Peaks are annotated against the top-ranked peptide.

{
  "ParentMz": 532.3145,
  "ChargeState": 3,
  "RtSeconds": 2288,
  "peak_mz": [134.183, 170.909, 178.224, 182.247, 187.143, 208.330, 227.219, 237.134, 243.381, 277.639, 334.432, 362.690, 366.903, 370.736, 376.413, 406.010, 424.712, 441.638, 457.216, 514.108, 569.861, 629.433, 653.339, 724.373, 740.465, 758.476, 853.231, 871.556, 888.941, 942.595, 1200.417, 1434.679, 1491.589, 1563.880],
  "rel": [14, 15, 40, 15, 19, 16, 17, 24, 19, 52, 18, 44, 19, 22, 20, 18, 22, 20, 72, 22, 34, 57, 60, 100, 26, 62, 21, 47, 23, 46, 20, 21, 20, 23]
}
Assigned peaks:
237.134: b2
277.639: b5++
362.690: b7++
370.736: y7-H2O++
457.216: b4
569.861: y11++
629.433: y6
653.339: b6
724.373: b7
740.465: y7-H2O
758.476: y7
871.556: y8
942.595: y9
Best match: HVGYPVALEGALKLK
Reliability: 99%
Other contenders: nothing close
Modifications: none
Calculated mass: 1593.9243 Da
Precursor mass error: -1.6 ppm
Bond coverage: 7 of 14
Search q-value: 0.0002
Order taken from the database: H1-V2, G3-Y4, G10-K15

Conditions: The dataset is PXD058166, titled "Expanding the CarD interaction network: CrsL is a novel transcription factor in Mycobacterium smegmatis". Sample: Mycolicibacterium smegmatis. Digestion of the proteins employed trypsin. Tandem mass spectra were obtained on Orbitrap Fusion Lumos by means of HCD fragmentation.